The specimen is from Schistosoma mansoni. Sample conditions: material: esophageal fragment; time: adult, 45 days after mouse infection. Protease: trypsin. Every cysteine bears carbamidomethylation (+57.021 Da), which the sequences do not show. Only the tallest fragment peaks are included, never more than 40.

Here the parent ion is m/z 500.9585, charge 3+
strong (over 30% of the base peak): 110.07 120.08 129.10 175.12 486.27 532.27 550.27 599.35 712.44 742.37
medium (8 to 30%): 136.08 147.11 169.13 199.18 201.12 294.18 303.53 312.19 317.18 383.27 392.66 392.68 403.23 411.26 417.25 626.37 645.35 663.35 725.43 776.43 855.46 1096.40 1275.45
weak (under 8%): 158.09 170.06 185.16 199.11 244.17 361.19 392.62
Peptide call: WKPTLVLLM(+15.99)IDR - 99%
Modified residues: oxidation on M9; Source protein: Actin-related protein 2/3 complex subunit (A0A5K4F1Q8)
Labelled peaks: b2 2+ 158.09, y1 175.12, int. PTL-H2O 294.18, int. PTL 312.19, y3 403.23, int. PTLV 411.26, y4-CH4SO 486.27, y4 550.27, y5-CH4SO 599.35, b5 626.37, y5 663.35, y6-CH4SO 712.44, b6 725.43, y6 776.43